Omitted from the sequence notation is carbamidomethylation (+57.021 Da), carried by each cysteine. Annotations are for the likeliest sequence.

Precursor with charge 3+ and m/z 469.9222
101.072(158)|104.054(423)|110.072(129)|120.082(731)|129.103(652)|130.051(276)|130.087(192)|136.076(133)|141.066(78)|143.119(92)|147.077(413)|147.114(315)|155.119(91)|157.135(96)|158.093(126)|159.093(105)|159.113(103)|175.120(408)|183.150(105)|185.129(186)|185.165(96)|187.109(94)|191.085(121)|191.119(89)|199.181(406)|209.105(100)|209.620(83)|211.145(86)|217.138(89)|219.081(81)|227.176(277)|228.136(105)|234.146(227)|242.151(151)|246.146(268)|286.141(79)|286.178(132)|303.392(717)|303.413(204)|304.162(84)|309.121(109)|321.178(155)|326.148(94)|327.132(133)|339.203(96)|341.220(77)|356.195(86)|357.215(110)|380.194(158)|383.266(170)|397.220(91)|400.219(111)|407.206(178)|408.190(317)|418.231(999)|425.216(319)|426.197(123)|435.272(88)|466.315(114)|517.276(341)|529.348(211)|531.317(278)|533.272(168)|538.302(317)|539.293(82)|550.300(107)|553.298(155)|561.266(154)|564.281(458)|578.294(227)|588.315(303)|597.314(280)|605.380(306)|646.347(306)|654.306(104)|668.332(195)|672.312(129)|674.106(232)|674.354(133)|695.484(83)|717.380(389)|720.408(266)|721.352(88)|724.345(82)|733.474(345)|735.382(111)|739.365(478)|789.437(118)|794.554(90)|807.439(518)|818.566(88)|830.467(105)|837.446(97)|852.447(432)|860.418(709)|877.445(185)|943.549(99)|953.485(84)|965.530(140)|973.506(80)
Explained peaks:
- y1 +K, 147.114
- y2 +S, 234.146
- y3 +S, 321.178
- y4 +P, 418.231
- y4++, 209.620
- y5 +L, 531.317
- y6 +D[Cation:Na], 668.332
- y7 +A, 739.365
- y8 +L, 852.447
- y9 +I, 965.530
- b9, 877.445
- y1-H2O, 129.103
- y1-NH3, 130.087
- y4-H2O, 400.219
- y7-H2O, 721.352
- b4-H2O, 326.148
- b4-NH3, 327.132
- b5-H2O, 425.216
- b5-NH3, 426.197
- b6-H2O, 538.302
- b9-NH3, 860.418
- b10-NH3, 973.506
- a1, 101.072
- a2, 158.093
Likeliest peptide: QGASVILADLPSSK and a sodium ion in place of a proton (+21.982 Da), position not fixed by the fragments
Certainty: good
Protein match: 3-hydroxyacyl-CoA dehydrogenase type-2 (scu, O18404) | Organism: Drosophila melanogaster

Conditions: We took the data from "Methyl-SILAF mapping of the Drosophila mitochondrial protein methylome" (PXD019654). Sampled organism(s): Drosophila melanogaster. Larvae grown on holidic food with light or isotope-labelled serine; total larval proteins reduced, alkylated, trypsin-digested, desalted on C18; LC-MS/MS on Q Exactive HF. The sample was digested using trypsin. The spectra were recorded with HCD fragmentation.